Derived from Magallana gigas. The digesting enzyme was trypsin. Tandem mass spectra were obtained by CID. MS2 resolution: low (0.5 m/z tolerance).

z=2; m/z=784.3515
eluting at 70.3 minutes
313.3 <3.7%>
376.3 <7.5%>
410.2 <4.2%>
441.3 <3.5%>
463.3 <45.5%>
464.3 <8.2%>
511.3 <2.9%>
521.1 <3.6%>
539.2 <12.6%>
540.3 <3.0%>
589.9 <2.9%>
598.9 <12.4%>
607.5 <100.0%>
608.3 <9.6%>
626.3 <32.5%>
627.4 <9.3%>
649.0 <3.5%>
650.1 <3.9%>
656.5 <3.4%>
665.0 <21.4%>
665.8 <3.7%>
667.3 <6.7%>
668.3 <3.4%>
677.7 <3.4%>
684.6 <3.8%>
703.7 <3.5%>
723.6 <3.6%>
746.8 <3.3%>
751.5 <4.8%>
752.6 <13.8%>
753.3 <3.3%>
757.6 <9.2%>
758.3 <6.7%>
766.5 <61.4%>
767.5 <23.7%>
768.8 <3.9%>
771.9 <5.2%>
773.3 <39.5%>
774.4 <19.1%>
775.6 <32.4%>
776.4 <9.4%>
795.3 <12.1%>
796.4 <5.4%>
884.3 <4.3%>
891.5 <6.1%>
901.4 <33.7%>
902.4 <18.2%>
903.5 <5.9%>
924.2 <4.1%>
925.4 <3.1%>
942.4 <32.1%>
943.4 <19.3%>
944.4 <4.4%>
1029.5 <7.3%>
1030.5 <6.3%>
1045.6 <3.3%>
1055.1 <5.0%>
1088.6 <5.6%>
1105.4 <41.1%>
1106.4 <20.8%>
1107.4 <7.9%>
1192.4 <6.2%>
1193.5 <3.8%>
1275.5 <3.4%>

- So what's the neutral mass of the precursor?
  Using (m/z − 1.00728) × 2, the mass is 1566.688 Da.

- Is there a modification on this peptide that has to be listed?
  Yes, it has cyclisation to pyroglutamate on the N-terminus.

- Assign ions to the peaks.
  376.3 -> y3 | 463.3 -> y4 | 464.3 -> y4 isotope | 521.1 -> b5-H2O | 539.2 -> b5 | 540.3 -> b5 isotope | 607.5 -> y10++ | 626.3 -> y5 | 627.4 -> y5 isotope | 665.0 -> y11++ | 667.3 -> b6 | 668.3 -> b6 isotope | 773.3 -> y6 | 774.4 -> y6 isotope | 775.6 -> parent-H2O++ | 795.3 -> b7 | 796.4 -> b7 isotope | 884.3 -> y7-NH3 | 901.4 -> y7 | 902.4 -> y7 isotope | 942.4 -> b8 | 943.4 -> b8 isotope | 1029.5 -> y8 | 1105.4 -> b9 | 1106.4 -> b9 isotope | 1192.4 -> b10 | 1193.5 -> b10 isotope | 1275.5 -> b11-H2O

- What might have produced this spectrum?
  - (pyro)-QQDPSQQFYSTQK	0.99

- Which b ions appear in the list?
  b5, b6, b7, b8, b9 and b10.

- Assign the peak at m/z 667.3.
  The identity of the m/z 667.3 peak is b6: the first 6 residues (QQDPSQ), charge 1+.